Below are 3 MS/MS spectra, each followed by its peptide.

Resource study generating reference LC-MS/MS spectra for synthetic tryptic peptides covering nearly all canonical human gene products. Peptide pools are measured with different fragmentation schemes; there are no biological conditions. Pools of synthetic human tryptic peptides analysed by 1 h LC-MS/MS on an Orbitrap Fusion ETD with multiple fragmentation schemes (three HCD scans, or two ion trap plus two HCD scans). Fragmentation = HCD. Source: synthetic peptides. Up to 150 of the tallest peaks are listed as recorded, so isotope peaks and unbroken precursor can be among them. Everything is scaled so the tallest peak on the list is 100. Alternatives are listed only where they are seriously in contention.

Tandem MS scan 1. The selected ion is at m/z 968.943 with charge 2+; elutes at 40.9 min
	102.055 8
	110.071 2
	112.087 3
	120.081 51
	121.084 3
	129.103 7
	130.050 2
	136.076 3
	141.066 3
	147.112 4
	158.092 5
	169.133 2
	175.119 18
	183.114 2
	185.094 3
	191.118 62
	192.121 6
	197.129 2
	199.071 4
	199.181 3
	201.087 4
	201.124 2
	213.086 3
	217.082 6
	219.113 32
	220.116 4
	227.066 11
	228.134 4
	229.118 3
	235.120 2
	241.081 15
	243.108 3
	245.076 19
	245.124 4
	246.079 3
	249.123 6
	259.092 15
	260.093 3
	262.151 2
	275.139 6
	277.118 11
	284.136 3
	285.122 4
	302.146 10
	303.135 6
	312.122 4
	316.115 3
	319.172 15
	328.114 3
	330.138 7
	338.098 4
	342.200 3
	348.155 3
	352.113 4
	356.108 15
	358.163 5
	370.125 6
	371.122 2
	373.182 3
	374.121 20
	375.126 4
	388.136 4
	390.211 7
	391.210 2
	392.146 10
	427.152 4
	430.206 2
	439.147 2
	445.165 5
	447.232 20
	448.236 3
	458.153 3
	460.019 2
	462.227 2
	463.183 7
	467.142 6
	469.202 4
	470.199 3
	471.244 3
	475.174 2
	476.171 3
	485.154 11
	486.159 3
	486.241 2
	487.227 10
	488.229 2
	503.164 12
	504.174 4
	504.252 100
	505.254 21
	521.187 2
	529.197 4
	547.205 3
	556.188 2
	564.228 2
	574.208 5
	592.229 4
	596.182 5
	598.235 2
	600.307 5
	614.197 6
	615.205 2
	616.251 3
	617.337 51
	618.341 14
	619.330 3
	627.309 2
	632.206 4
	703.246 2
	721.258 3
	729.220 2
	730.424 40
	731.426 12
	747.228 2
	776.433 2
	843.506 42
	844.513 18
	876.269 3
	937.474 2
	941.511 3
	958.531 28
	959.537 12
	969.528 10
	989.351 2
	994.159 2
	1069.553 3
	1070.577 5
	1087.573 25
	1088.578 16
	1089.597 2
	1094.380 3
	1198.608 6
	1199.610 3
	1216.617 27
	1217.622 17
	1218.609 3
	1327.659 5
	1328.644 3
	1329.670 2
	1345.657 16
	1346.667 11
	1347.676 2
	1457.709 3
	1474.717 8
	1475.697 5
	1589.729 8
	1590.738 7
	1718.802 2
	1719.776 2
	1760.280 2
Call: AFEDEEEEDLLIGGAGSR, almost certain, 99%
Marked peaks: 175.119 = y1, 262.151 = y2, 319.172 = y3, 390.211 = y4, 447.232 = y5, 504.252 = y6, 617.337 = y7, 730.424 = y8, 843.506 = y9, 958.531 = y10, 1087.573 = y11, 1216.617 = y12, 1345.657 = y13, 1589.729 = y15, 219.113 = b2, 348.155 = b3, 463.183 = b4, 592.229 = b5, 1094.380 = b9, 158.092 = y1-NH3, 245.124 = y2-NH3, 302.146 = y3-NH3, 373.182 = y4-NH3, 430.206 = y5-NH3, 486.241 = y6-H2O, 487.227 = y6-NH3, 600.307 = y7-NH3, 941.511 = y10-NH3, 1198.608 = y12-H2O, 1327.659 = y13-H2O, 1328.644 = y13-NH3, 191.118 = a2, 564.228 = a5, 201.124 = internal DL-CO, 217.082 = internal ED-CO, 227.066 = internal ED-H2O, 228.134 = internal IGG, 229.118 = internal DL, 241.081 = internal EE-H2O, 243.108 = internal GGAG, 245.076 = internal ED, 249.123 = internal FE-CO, 259.092 = internal EE, 277.118 = internal FE, 342.200 = internal DLL, 356.108 = internal EDE-H2O, 358.163 = internal EDL, 370.125 = internal EEE-H2O, 374.121 = internal EDE, 388.136 = internal EEE, 392.146 = internal FED, 471.244 = internal EDLL, 503.164 = internal EDEE, 521.187 = internal FEDE, 102.055 = imm(E), 112.087 = imm(R-NH3), 120.081 = imm(F), 121.084 = imm(F)+i, 192.121 = a2+i, 220.116 = b2+i, 246.079 = internal ED+i, 260.093 = internal EE+i, 375.126 = internal EDE+i, 391.210 = y4+i, 448.236 = y5+i, 488.229 = y6-NH3+i, 505.254 = y6+i, 618.341 = y7+i, 731.426 = y8+i, 844.513 = y9+i, 959.537 = y10+i, 1088.578 = y11+i, 1199.610 = y12-H2O+i, 1217.622 = y12+i, 1346.667 = y13+i, 1347.676 = y13+2i, 1590.738 = y15+i

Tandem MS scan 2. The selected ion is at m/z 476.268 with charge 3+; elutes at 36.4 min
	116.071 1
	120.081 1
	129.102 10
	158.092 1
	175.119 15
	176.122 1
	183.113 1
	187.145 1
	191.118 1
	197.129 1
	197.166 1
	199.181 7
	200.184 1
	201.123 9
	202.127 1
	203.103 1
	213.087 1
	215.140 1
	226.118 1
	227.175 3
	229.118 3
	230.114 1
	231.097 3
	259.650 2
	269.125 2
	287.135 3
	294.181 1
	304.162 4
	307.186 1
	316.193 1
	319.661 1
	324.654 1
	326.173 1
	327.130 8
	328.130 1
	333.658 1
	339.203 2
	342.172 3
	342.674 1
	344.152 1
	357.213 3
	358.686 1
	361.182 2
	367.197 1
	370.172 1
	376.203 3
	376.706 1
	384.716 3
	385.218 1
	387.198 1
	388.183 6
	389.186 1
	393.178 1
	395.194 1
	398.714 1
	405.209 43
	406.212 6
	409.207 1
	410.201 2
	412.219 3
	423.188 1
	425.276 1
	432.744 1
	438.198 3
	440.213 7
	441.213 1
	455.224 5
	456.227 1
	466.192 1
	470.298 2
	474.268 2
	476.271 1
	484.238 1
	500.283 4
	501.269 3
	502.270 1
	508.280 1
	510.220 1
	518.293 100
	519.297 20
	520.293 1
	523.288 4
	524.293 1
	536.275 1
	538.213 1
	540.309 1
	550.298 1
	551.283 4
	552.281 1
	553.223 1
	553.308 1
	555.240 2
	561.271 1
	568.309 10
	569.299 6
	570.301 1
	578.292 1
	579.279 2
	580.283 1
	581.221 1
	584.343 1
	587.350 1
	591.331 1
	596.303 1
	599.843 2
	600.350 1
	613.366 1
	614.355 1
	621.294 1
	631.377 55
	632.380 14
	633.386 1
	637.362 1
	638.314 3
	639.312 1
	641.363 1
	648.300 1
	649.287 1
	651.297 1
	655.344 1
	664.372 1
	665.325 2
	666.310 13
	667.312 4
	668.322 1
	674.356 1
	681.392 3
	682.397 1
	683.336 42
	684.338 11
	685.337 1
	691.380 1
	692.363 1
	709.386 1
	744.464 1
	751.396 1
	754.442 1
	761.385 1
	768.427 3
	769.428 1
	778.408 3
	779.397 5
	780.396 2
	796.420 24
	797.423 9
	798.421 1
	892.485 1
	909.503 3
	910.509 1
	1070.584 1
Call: DLKPDNILITER, almost certain, 99%
Marked peaks: 175.119 = y1, 304.162 = y2, 405.209 = y3, 518.293 = y4, 259.650 = y4^2, 631.377 = y5, 316.193 = y5^2, 744.464 = y6, 1070.584 = y9, 599.843 = y10^2, 229.118 = b2, 357.213 = b3, 569.299 = b5, 683.336 = b6, 342.172 = b6^2, 796.420 = b7, 398.714 = b7^2, 909.503 = b8, 158.092 = y1-NH3, 287.135 = y2-NH3, 387.198 = y3-H2O, 388.183 = y3-NH3, 500.283 = y4-H2O, 501.269 = y4-NH3, 613.366 = y5-H2O, 614.355 = y5-NH3, 307.186 = y5-H2O^2, 591.331 = y10-NH3^2, 339.203 = b3-H2O, 551.283 = b5-H2O, 665.325 = b6-H2O, 666.310 = b6-NH3, 333.658 = b6-NH3^2, 778.408 = b7-H2O, 779.397 = b7-NH3, 892.485 = b8-NH3, 201.123 = a2, 655.344 = a6, 768.427 = a7, 476.271 = precursor^3, 187.145 = internal IT-CO, 197.129 = internal IT-H2O, 199.181 = internal IL-CO, 203.103 = internal TE-CO, 213.087 = internal PD, 215.140 = internal IT, 227.175 = internal IL, 231.097 = internal TE, 327.130 = internal PDN, 440.213 = internal PDNI, 455.224 = internal KPDN, 176.122 = y1+i, 200.184 = internal IL-CO+i, 202.127 = a2+i, 342.674 = b6^2+i, 389.186 = y3-NH3+i, 406.212 = y3+i, 441.213 = internal PDNI+i, 456.227 = internal KPDN+i, 502.270 = y4-NH3+i, 519.297 = y4+i, 552.281 = b5-H2O+i, 570.301 = b5+i, 600.350 = y10^2+i, 632.380 = y5+i, 633.386 = y5+2i, 667.312 = b6-NH3+i, 684.338 = b6+i, 685.337 = b6+2i, 769.428 = a7+i, 780.396 = b7-NH3+i, 797.423 = b7+i, 798.421 = b7+2i, 910.509 = b8+i

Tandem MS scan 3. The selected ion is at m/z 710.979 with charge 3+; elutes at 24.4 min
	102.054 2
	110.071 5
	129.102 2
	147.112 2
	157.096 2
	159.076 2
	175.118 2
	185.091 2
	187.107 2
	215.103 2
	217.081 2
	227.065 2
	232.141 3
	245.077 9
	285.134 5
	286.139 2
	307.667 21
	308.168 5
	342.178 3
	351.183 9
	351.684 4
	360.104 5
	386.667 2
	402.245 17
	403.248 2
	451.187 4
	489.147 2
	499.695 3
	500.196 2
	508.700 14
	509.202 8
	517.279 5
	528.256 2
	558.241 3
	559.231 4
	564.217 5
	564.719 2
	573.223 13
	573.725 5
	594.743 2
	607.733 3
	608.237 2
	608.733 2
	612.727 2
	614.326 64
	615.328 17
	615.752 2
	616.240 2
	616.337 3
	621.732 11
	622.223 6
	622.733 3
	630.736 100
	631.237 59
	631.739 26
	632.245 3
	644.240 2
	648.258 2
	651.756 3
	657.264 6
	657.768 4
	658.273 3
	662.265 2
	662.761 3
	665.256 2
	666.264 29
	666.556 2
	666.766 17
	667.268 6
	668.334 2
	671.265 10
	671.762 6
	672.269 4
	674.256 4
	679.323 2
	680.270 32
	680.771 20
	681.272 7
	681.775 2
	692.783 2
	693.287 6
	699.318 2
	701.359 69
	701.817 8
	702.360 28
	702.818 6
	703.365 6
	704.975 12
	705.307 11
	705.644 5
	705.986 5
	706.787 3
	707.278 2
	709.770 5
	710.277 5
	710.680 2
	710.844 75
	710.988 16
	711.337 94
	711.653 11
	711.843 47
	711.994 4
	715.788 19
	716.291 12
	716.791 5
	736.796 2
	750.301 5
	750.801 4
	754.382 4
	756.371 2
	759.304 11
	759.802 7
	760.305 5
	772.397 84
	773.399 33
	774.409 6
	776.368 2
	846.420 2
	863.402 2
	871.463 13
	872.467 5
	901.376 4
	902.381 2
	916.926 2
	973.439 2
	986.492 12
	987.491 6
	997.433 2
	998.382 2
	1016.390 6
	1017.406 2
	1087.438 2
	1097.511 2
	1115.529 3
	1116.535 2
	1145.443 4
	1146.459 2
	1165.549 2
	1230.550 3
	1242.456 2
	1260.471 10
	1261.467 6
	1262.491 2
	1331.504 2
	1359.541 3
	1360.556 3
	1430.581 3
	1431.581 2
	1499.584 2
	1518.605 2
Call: HFKDEDEDEDVASPDGLGR, almost certain, 99%
Marked peaks: 175.118 = y1, 232.141 = y2, 402.245 = y4, 517.279 = y5, 614.326 = y6, 307.667 = y6^2, 701.359 = y7, 351.183 = y7^2, 772.397 = y8, 871.463 = y9, 986.492 = y10, 1115.529 = y11, 1230.550 = y12, 997.433 = y18^2, 285.134 = b2, 528.256 = b4, 386.667 = b6^2, 901.376 = b7, 451.187 = b7^2, 1016.390 = b8, 508.700 = b8^2, 1145.443 = b9, 573.223 = b9^2, 1260.471 = b10, 630.736 = b10^2, 1359.541 = b11, 680.270 = b11^2, 1430.581 = b12, 715.788 = b12^2, 759.304 = b13^2, 342.178 = y7-H2O^2, 754.382 = y8-H2O, 1097.511 = y11-H2O, 998.382 = b8-H2O, 499.695 = b8-H2O^2, 564.217 = b9-H2O^2, 1242.456 = b10-H2O, 621.732 = b10-H2O^2, 622.223 = b10-NH3^2, 671.265 = b11-H2O^2, 706.787 = b12-H2O^2, 707.278 = b12-NH3^2, 1499.584 = b13-H2O, 750.301 = b13-H2O^2, 704.975 = precursor-H2O^3, 157.096 = internal SP-CO, 159.076 = internal AS, 185.091 = internal SP, 187.107 = internal DV-CO, 215.103 = internal DV, 217.081 = internal DE-CO, 227.065 = internal DE-H2O, 245.077 = internal DE, 286.139 = internal DVA, 360.104 = internal DED, 489.147 = internal DEDE, 102.054 = imm(E), 110.071 = imm(H), 308.168 = y6^2+i, 351.684 = y7^2+i, 403.248 = y4+i, 500.196 = b8-H2O^2+i, 509.202 = b8^2+i, 564.719 = b9-H2O^2+i, 573.725 = b9^2+i, 615.328 = y6+i, 616.337 = y6+2i, 631.237 = b10^2+i, 631.739 = b10^2+2i, 632.245 = b10^2+3i, 671.762 = b11-H2O^2+i, 672.269 = b11-H2O^2+2i, 680.771 = b11^2+i, 681.272 = b11^2+2i, 681.775 = b11^2+3i, 702.360 = y7+i, 703.365 = y7+2i, 705.307 = precursor-H2O^3+i, 705.644 = precursor-H2O^3+2i, 716.291 = b12^2+i, 716.791 = b12^2+2i, 750.801 = b13-H2O^2+i, 759.802 = b13^2+i, 760.305 = b13^2+2i, 773.399 = y8+i, 872.467 = y9+i, 902.381 = b7+i, 987.491 = y10+i, 1116.535 = y11+i, 1261.467 = b10+i, 1431.581 = b12+i